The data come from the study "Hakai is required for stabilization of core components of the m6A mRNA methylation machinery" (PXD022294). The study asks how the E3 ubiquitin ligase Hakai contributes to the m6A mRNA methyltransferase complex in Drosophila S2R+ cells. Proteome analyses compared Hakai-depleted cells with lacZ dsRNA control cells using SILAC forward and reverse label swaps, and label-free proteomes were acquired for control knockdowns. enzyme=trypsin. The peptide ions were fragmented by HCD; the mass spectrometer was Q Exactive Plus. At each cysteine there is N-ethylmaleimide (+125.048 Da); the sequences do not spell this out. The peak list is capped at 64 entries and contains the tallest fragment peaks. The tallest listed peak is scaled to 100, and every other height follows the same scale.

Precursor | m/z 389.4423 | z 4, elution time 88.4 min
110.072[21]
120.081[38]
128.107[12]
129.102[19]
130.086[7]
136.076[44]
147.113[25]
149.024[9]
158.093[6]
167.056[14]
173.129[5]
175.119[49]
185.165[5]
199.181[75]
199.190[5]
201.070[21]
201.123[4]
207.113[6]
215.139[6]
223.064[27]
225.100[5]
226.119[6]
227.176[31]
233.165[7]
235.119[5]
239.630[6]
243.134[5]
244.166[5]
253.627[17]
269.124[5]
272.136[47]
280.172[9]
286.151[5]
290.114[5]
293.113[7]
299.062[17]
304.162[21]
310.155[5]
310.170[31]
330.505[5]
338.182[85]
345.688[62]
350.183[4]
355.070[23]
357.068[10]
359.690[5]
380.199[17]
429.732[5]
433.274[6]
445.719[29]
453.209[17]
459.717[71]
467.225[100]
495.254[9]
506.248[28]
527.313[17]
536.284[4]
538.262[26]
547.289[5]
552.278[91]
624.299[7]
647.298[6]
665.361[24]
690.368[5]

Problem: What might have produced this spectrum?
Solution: RDPHLACVAYER (0.99)

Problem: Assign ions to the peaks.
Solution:
175.12  y1+
304.16  y2+
467.23  y3+
538.26  y4+
272.14  b2+
506.25  b4+
253.63  b4++
310.17  b5++
207.11  b5+++
690.37  b6+
345.69  b6++
459.72  b7++
158.09  y1-NH3+
286.15  y2-H2O+
235.12  int PH
293.11  int YE
647.30  int PHLAC
110.07  imm. H
136.08  imm. Y

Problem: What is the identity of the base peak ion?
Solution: m/z 467.225 represents y3+, namely the last 3 residues (YER), charge 1+.

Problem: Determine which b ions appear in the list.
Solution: b2, b4, b5, b6 and b7.